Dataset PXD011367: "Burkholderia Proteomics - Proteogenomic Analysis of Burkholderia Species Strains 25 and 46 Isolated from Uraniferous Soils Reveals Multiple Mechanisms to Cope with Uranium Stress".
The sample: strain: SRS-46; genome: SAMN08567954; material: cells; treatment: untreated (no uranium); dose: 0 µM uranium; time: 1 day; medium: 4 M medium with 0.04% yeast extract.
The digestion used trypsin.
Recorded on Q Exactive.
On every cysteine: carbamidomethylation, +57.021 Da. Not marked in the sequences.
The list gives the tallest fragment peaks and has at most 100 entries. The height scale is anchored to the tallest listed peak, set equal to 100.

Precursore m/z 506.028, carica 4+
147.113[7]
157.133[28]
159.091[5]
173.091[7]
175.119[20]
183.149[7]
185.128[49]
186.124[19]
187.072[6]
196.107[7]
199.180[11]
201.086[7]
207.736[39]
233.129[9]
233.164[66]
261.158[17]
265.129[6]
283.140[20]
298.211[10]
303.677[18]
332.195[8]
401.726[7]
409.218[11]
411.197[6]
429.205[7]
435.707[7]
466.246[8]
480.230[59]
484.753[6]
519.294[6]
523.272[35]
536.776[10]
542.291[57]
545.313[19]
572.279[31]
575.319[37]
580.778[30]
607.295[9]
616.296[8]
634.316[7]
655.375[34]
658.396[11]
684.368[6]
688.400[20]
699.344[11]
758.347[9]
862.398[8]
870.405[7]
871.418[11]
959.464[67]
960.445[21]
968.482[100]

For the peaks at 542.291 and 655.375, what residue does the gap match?
A gap of 113.084 fits leucine or isoleucine (L/I), residue mass 113.084.

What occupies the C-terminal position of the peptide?
Arginine [R].

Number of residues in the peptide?
19 residues.

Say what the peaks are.
175.119 y1, 196.107 y3-H2O++, 409.218 y3, 411.197 b5-H2O, 429.205 b5, 484.753 y8++, 542.291 b6, 572.279 y4, 634.316 y11++, 655.375 b7, 758.347 y6, 871.418 y7, 968.482 y8

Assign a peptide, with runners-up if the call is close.
AGKGDIIVNGKPIADYFSR
Probability: 99%
Alternatives: none in contention

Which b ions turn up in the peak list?
b5, b6 and b7.

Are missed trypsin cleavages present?
1 (after K3).

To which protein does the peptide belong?
Small ribosomal subunit protein uS9 (rpsI, A0A081UZZ0, Burkholderia cepacia), residues 23 to 41.

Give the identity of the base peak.
The identity of the m/z 968.482 peak is y8: the last 8 residues (PIADYFSR), charge 1+.